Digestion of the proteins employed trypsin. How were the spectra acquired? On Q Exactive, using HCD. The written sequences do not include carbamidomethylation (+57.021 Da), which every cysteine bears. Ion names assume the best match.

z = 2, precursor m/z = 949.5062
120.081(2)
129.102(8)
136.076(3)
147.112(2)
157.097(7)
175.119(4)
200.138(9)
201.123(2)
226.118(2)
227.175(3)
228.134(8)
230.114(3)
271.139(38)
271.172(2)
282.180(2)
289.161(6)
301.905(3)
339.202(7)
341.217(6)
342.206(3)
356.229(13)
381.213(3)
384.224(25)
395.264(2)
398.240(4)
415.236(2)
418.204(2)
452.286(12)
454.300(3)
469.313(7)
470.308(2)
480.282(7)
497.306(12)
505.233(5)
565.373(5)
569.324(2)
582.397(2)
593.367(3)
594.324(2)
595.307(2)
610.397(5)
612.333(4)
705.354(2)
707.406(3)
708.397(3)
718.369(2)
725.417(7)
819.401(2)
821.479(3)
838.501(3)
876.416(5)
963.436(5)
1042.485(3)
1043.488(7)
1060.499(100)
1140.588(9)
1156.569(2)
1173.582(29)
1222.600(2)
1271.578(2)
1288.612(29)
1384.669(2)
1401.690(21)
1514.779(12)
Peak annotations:
175.119: y1 +R
289.161: y2 +N
418.204: y3 +E
505.233: y4 +S
705.354: y6 +SL
819.401: y7 +N
876.416: y8 +G
1060.499: y10 +PS
1173.582: y11 +L
1288.612: y12 +D
1401.690: y13 +L
1514.779: y14 +L
157.097: b2 +GV
271.139: b3 +N
384.224: b4 +I
497.306: b5 +L
610.397: b6 +L
725.417: b7 +D
838.501: b8 +L
1042.485: y10-H2O
1271.578: y12-NH3
1384.669: y13-NH3
480.282: b5-NH3
593.367: b6-NH3
707.406: b7-H2O
708.397: b7-NH3
821.479: b8-NH3
129.102: a2
356.229: a4
469.313: a5
582.397: a6
200.138: int(NI-CO)
201.123: int(SL)
227.175: int(IL)
228.134: int(NI)
341.217: int(NIL)
454.300: int(NILL)
Possible sequences: {"GVNILLDLPSGNSLSENR": "confident, 99%"}
Modified residues: none
Theoretical neutral mass: 1896.9905 Da
Matched intensity: 80%
Cleavages seen: 14 of 17
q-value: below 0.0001
Precursor neutral mass: 1896.998 Da
Order taken from the database: G1-V2, P9-S10, S13-L14